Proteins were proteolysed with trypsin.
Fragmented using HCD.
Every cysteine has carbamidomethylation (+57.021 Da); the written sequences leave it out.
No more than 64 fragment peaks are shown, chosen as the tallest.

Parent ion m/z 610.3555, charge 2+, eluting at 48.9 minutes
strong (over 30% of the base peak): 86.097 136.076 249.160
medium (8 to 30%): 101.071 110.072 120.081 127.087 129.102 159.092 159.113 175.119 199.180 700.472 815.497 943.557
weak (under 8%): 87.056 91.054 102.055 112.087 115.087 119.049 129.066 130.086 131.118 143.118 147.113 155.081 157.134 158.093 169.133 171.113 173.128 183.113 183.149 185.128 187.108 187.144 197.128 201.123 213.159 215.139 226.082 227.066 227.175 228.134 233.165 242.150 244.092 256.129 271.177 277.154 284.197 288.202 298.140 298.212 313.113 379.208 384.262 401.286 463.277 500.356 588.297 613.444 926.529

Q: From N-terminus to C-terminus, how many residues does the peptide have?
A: Its length is 10 residues.

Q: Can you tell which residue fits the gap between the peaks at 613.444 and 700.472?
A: The interval measures 87.028 and matches serine (S), residue mass 87.032.

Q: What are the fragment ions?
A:
175.119 y1 +R
288.202 y2 +I
401.286 y3 +L
500.356 y4 +V
613.444 y5 +I
700.472 y6 +S
815.497 y7 +D
943.557 y8 +Q
277.154 b2 +YL
158.093 y1-NH3
271.177 y2-NH3
384.262 y3-NH3
926.529 y8-NH3
463.277 y8-H2O 2+
249.160 a2
173.128 internal-SI-CO
183.113 internal-SI-H2O
199.180 internal-LI-CO
201.123 internal-SI
213.159 internal-IV
227.175 internal-LI
242.150 internal-LQ
244.092 internal-QD
86.097 L/I immonium
101.071 Q immonium
112.087 R-NH3 immonium
136.076 Y immonium

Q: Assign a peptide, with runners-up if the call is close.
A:
#1 YLQDSIVLIR | 0.99

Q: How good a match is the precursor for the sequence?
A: The deviation from the calculated m/z of 610.3559 is -0.6 ppm.

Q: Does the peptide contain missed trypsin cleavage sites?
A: None present.

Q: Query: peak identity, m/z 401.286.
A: Assignment for m/z 401.286: y3, i.e. the last 3 residues (LIR), charge 1+.

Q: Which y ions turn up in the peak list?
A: y1, y2, y3, y4, y5, y6, y7 and y8.